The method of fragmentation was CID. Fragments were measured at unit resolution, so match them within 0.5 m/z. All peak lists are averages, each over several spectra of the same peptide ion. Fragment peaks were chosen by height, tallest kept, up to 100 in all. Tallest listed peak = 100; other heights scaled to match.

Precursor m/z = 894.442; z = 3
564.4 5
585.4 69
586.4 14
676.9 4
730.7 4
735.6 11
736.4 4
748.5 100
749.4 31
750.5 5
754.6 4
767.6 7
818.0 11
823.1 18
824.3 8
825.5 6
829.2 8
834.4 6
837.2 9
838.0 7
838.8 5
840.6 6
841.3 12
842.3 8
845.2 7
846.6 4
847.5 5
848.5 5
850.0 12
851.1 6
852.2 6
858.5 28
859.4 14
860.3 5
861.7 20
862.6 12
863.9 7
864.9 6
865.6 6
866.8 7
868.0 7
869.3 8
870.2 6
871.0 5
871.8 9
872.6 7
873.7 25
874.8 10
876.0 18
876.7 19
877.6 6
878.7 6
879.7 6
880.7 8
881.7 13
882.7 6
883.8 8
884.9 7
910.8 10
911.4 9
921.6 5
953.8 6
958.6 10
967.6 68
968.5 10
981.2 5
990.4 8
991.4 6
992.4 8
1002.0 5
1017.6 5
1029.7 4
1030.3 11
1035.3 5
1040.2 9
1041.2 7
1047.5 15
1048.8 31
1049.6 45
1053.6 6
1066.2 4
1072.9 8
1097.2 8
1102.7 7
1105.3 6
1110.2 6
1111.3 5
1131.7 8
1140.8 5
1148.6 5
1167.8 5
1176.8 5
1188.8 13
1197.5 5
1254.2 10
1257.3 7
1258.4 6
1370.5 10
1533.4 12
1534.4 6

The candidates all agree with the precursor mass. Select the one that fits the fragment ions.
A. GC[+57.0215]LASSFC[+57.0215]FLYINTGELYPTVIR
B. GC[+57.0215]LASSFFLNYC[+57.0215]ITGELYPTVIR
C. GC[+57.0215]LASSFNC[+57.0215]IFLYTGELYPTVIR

C.

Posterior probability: 99%
Fragment annotation:
748.5 y6+
585.4 y5+
967.6 b17++
1048.8 b18++
749.4 y6+ iso1
861.7 y7+
1047.5 y9+
586.4 y5+ iso1
1188.8 b21-H2O++
862.6 y7+ iso1
818.0 b14++
1254.2 b22++
958.6 b17-H2O++
1370.5 b12+
910.8 b16++
837.2 b8+ or b15-H2O++
1040.2 b18-H2O++
1097.2 y18++
1053.6 y17++
1140.8 y19++
1148.6 y10+